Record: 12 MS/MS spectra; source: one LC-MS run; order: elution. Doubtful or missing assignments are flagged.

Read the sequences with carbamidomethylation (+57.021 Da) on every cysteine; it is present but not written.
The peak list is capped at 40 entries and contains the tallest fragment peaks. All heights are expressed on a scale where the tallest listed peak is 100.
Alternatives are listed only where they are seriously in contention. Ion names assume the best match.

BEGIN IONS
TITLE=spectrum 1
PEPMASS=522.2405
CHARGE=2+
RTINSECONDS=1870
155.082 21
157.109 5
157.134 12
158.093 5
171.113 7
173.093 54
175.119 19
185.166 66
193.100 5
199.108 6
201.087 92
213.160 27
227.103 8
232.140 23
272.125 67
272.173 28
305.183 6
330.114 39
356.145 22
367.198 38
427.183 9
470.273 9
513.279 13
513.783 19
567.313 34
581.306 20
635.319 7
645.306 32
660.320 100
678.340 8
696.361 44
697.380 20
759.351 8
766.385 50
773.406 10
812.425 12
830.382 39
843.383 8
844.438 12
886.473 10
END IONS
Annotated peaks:
  367.198 y3
  567.313 y5
  696.361 y6
  843.383 y7
  201.087 b2
  678.340 y6-H2O
  330.114 b3-H2O
  173.093 a2
Top candidate: EAM[+15.9949]ESIGYK (confidence 98%)
Protein: Aspartate aminotransferase (THAPSDRAFT_31394, B8BT02); Observed mass: 1042.466 Da; Residues whose order the peaks leave open: E1-A2, S5-I6, G7-K9

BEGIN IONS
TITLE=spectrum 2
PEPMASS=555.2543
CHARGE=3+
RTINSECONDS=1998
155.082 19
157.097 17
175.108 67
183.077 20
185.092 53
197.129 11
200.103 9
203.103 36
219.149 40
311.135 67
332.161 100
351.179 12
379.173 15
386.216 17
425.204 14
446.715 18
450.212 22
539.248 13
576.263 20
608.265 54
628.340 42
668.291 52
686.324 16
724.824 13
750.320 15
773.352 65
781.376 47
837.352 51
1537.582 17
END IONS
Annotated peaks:
  379.173 y3
  450.212 y4
  750.320 y8
  837.352 y9
  608.265 y13++
  203.103 b2
  386.216 y4-CH4SO
  686.324 y8-CH4SO
  773.352 y9-CH4SO
  576.263 y13-CH4SO++
  185.092 b2-H2O
  332.161 b3-H2O
  175.108 a2
  197.129 int. VP
Top candidate: TTFVPSGHSGGADAGM[+15.9949]R (confidence 90%)
Protein: Band 7 domain-containing protein (THAPSDRAFT_268160, B8BTC7); Observed mass: 1662.741 Da; Residues whose order the peaks leave open: F3-V4, P5-H8, G10-D13, G15-R17

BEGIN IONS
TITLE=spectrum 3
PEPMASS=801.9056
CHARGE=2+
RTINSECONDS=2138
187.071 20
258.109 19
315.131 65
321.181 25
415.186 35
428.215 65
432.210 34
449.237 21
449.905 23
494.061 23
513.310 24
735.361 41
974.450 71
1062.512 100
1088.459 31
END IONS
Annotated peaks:
  321.181 y3
  449.237 y4
  735.361 y7
  432.210 y8++
  1062.512 y10
  428.215 b4
  974.450 y9-NH3
  187.071 int. GE
  258.109 int. EQ
  315.131 int. GEQ
Top candidate: IGEQLAQQTNAQSSK (confidence 90%)
Protein: Methyltransferase type 11 domain-containing protein (THAPSDRAFT_2325, B8BU16); Observed mass: 1601.797 Da; Residues whose order the peaks leave open: I1-Q4, A6-Q7, T9-A11, S13-K15

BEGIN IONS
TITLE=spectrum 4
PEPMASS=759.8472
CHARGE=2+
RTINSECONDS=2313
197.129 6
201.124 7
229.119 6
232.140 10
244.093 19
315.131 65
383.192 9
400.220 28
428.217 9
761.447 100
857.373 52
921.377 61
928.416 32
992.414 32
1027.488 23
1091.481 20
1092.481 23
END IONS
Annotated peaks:
  232.140 y2
  921.377 y8
  992.414 y9
  1091.481 y10
  315.131 b4
  428.217 b5
  857.373 y8-CH4SO
  928.416 y9-CH4SO
  1027.488 y10-CH4SO
  400.220 a5
  244.093 int. GAD
  1092.481 y10 13C
Top candidate: AGADIVAPSDM[+15.9949]QDGR (confidence 90%)
Protein: Delta-aminolevulinic acid dehydratase (THAPSDRAFT_270280, B8C2D0); Observed mass: 1517.680 Da; Residues whose order the peaks leave open: A1-D4, P8-D13, G14-R15

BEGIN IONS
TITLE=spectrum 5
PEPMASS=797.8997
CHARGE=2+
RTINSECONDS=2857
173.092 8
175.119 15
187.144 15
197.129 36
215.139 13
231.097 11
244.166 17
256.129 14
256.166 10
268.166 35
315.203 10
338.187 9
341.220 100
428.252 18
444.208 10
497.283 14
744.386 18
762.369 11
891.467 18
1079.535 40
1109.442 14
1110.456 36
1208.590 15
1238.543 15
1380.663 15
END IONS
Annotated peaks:
  244.166 y2
  341.220 y3
  428.252 y4
  744.386 y7
  891.467 y8
  1079.535 y10
  1208.590 y11
  1380.663 y13
  215.139 b2
  197.129 b2-H2O
  268.166 b3-H2O
  187.144 a2
  173.092 int. TA
  231.097 int. TE
Top candidate: ITATESTFSQTSPPK (confidence 99%)
Protein: PA domain-containing protein (THAPS_23616, B5YNU1); Observed mass: 1593.785 Da; Residues whose order the peaks leave open: I1-T2, A3-T4, S6-T7, S9-T11, P14-K15

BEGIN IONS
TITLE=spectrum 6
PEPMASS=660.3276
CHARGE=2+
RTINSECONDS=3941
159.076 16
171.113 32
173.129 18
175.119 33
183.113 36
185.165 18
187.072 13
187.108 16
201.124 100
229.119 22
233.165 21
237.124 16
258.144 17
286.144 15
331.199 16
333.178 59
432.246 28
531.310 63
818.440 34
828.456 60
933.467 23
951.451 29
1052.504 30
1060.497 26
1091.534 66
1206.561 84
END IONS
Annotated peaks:
  333.178 y3
  432.246 y4
  531.310 y5
  818.440 y7
  933.467 y8
  1091.534 y10
  1206.561 y11
  229.119 b2
  286.144 b3
  201.124 a2
  258.144 a3
  159.076 int. GT
  187.072 int. GE
Top candidate: IDGTDTWVVGEK (confidence 99%)
Protein: Ketol-acid reductoisomerase, chloroplastic (THAPSDRAFT_23228, B8C486); Observed mass: 1318.641 Da; Residues whose order the peaks leave open: T6-W7, G10-K12

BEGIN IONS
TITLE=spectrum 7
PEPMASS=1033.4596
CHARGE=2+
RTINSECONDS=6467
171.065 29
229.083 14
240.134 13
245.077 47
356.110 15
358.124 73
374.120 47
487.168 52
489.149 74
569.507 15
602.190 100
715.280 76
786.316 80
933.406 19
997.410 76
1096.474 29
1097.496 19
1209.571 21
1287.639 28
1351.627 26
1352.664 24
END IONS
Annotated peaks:
  997.410 y9
  1096.474 y10
  1209.571 y11
  1351.627 y13
  229.083 b2
  358.124 b3
  487.168 b4
  602.190 b5
  715.280 b6
  786.316 b7
  933.406 y9-CH4SO
  1287.639 y13-CH4SO
  245.077 int. DE
  356.110 int. DEE-H2O
  374.120 int. DEE
  489.149 int. DEED
Top candidate: [+42.0106]-ADEEDIAALVIDNGSGM[+15.9949]CK (confidence 99%)
Observed mass: 2064.905 Da; Residues whose order the peaks leave open: A1-D2, I11-K19

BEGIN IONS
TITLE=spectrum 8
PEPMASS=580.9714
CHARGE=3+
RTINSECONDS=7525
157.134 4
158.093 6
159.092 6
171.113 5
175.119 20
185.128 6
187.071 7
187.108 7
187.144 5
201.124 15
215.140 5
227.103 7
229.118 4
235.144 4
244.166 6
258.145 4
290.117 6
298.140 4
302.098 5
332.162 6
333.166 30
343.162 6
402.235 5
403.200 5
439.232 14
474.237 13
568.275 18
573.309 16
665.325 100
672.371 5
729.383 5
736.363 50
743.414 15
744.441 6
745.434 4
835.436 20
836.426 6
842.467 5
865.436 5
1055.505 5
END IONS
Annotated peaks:
  175.119 y1
  439.232 y3
  568.275 y4
  665.325 y5
  333.166 y5++
  736.363 y6
  835.436 y7
  1055.505 y9
  290.117 b3
  403.200 b4
  474.237 b5
  573.309 b6
  743.414 b8
  158.093 y1-NH3
  157.134 int. LA-CO
  171.113 int. AV
  185.128 int. LA
  227.103 int. PE
  298.140 int. APE
  332.162 int. AM[+15.9949]L
Top candidate: AAM[+15.9949]LAVLGYVAPETYR (confidence 99%)
Protein: Fucoxanthin-chlorophyll a-c binding protein, plastid (Lhcf11, B8BVI1); Observed mass: 1739.892 Da; Residues whose order the peaks leave open: A1-M3, T14-Y15

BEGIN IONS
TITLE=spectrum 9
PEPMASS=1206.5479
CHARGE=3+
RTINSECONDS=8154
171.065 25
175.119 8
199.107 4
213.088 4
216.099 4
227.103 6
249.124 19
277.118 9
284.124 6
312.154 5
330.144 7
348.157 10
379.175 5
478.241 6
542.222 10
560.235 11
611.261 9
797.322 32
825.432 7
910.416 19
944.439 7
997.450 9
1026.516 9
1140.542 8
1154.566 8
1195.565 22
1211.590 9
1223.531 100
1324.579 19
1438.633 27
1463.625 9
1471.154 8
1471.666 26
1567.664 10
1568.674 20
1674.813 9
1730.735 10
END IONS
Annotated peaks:
  175.119 y1
  611.261 y4
  797.322 y6
  910.416 y7
  997.450 y8
  1223.531 y10
  1324.579 y11
  1438.633 y12
  1567.664 y13
  1730.735 y14
  1471.154 y26++
  277.118 b2
  348.157 b3
  944.439 b18++
  330.144 b3-H2O
  560.235 b5-H2O
  249.124 a2
  199.107 int. TP
  216.099 int. NT
  227.103 int. PE
  379.175 int. PGSH
  478.241 int. PGSHV
  1471.666 y26++ 13C
Top candidate: EFAETVPGSHVTFVSNNAYENTPESLGECFER (confidence 90%)
Observed mass: 3616.622 Da; Residues whose order the peaks leave open: E1-F2, E4-V6, P7-A18, P23-E24, G27-E28, C29-E31

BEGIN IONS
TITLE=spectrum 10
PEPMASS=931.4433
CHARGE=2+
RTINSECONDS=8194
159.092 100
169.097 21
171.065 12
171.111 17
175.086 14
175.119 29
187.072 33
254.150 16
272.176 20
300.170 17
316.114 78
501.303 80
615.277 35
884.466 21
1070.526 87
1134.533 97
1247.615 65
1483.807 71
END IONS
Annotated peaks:
  501.303 y5
  1134.533 y10
  1247.615 y11
  187.072 b2
  316.114 b3
  615.277 b5
  884.466 y8-CH4SO
  1070.526 y10-CH4SO
  171.111 int. LG
  272.176 int. WL-CO
  300.170 int. WL
  159.092 W immonium
Top candidate: DAEWLLGEWNM[+15.9949]PSAVK (confidence 90%)
Protein: L-lactate dehydrogenase (THAPSDRAFT_3353, B8BXJ5); Observed mass: 1860.872 Da; Residues whose order the peaks leave open: D1-A2, W4-L5, G7-M11, P12-K16

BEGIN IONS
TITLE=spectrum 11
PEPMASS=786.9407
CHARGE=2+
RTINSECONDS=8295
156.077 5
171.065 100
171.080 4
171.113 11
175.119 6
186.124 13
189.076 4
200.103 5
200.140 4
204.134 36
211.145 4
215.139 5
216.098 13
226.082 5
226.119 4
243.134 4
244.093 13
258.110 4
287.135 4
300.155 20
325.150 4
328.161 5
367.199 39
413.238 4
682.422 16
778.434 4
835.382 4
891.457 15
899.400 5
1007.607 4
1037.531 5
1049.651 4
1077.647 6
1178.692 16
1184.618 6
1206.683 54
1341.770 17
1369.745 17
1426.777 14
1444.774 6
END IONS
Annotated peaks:
  204.134 y2
  367.199 y3
  891.457 y8
  171.113 b2
  300.155 b3
  413.238 b4
  682.422 b6
  1077.647 b10
  1206.683 b11
  1369.745 b12
  1426.777 b13
  186.124 y2-H2O
  1049.651 a10
  1178.692 a11
  778.434 parent-NH3++
  211.145 int. PL
  215.139 int. EL-CO
  243.134 int. EL
Top candidate: LGELLRPLNAEYGK (confidence 50%); alternatively LGEILRPLNAEYGK (confidence 50%)
Observed mass: 1571.867 Da

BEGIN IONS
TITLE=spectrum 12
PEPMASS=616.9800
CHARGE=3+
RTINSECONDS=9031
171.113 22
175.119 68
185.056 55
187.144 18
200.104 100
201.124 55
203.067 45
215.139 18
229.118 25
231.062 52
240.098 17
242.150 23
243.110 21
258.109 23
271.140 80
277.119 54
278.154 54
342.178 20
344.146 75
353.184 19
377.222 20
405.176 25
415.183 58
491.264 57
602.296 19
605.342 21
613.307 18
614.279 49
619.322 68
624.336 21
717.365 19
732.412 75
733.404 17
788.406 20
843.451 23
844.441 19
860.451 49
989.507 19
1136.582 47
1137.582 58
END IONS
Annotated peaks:
  278.154 y2
  377.222 y3
  491.264 y4
  619.322 y5
  732.412 y6
  989.507 y8
  1136.582 y9
  231.062 b2
  344.146 b3
  415.183 b4
  614.279 b6
  602.296 y5-NH3
  843.451 y7-NH3
  203.067 a2
  171.113 int. AV
  200.104 int. AQ
  201.124 int. DI-CO
  229.118 int. DI
  240.098 int. EQ-H2O
  242.150 int. QL
  243.110 int. QN
  258.109 int. EQ
  271.140 int. AQA
  277.119 int. FE
  342.178 int. QNV
  405.176 int. FEQ
  1137.582 y9 13C
Top candidate: DDIAQAVFEQLQNVMK (confidence 99%)
Protein: Band 7 domain-containing protein (THAPSDRAFT_40630, B8C1Y2); Observed mass: 1847.918 Da; Residues whose order the peaks leave open: Q5-A6, E9-Q10, M15-K16

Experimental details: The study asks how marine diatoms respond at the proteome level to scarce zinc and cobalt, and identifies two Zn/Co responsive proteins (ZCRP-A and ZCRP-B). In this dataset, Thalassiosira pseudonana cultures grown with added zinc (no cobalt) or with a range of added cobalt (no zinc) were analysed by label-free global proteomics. The sample: organism: Thalassiosira pseudonana; strain: CCMP1335; material: whole cells; treatment: cobalt added (no zinc); time: log phase; medium: EDTA-buffered trace metal seawater medium. Proteins were digested with trypsin. Instrument of acquisition: Q Exactive.